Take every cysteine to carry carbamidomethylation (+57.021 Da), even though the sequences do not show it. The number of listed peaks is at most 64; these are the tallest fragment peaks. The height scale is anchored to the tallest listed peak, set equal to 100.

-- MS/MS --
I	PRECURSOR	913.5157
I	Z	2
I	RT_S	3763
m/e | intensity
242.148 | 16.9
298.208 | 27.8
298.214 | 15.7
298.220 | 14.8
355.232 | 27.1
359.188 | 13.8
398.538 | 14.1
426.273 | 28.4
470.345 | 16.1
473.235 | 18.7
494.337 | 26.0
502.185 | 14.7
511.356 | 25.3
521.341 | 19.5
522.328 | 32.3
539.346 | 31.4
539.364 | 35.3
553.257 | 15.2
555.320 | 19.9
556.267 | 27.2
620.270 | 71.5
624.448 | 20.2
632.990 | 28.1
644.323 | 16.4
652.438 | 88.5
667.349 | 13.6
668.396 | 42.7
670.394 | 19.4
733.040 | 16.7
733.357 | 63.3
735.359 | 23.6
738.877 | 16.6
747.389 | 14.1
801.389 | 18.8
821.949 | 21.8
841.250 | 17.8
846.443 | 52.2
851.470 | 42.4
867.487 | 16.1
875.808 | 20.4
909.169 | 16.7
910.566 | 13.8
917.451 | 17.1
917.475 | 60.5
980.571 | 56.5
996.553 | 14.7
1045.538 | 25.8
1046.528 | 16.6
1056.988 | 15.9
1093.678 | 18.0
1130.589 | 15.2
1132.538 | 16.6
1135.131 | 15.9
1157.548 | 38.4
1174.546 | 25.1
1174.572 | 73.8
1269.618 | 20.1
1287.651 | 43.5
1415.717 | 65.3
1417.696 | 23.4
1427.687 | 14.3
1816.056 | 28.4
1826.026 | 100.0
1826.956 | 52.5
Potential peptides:
1) LALIQIEQAILM(+15.99)NPDK [very high]
PTMs: oxidation on M12; Monoisotopic mass: 1825.0019 Da; Precursor error: +8.2 ppm; Taxon: Chryseobacterium nematophagum
Fragment annotation: y3 = 359.188, y4 = 473.235, y5 = 620.270, y6 = 733.357, y7 = 846.443, y8 = 917.475, y9 = 1045.538, y10 = 1174.572, y11 = 1287.651, y11^2 = 644.323, y12 = 1415.717, b3 = 298.214, b5 = 539.364, b6 = 652.438, b9 = 980.571, b10 = 1093.678, y10-17 = 1157.548, b5-18 = 521.341, b5-17 = 522.328, a5 = 511.356, int(IQ) = 242.148, int(LIQ) = 355.232, int(ALIQ) = 426.273

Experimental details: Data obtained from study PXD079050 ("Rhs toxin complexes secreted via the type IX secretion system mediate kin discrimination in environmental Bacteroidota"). Organism: Chryseobacterium nematophagum. The sample: material: culture supernatant (secreted proteins); time: overnight culture; extract: TCA precipitation. The peptides result from digestion with trypsin. The instrument used was timsTOF HT.